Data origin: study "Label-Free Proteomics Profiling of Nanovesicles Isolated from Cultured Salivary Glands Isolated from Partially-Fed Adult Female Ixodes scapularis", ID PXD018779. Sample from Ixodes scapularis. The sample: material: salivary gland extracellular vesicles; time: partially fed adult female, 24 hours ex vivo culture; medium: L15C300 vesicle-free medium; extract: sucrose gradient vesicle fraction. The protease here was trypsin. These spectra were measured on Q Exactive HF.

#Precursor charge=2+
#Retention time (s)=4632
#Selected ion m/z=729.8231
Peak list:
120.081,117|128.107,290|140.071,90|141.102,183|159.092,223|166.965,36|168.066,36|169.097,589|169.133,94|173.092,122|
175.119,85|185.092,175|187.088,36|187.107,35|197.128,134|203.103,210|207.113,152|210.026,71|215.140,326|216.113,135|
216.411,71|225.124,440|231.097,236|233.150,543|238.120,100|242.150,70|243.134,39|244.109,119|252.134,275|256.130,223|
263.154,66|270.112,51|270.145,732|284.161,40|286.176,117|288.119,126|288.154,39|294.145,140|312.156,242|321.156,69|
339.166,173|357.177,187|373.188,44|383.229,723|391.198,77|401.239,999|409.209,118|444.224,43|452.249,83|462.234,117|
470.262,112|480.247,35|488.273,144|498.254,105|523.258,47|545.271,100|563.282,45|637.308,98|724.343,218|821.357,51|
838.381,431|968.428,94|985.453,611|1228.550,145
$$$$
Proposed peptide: TEGWFNSNGQYR
Confidence: 99%
PTMs: none
Formula: C64H87N19O21
Theoretical neutral mass: 1457.6324 Da
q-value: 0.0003
Protein match: Secreted protein, putative (8038114, B7Q9Z8)
Position in protein: 99-110
Protein's organism: Ixodes scapularis
Ion assignments: immonium F = 120.081, immonium W = 159.092, y1+ = 175.119, a2+ = 203.103, b2+ = 231.097, b3-H2O+ = 270.112, b3+ = 288.119, y2-NH3+ = 321.156, y4+ = 523.258, y5+ = 637.308, y6+ = 724.343, y7-NH3+ = 821.357, y7+ = 838.381, y8-NH3+ = 968.428, y8+ = 985.453, y10+ = 1228.550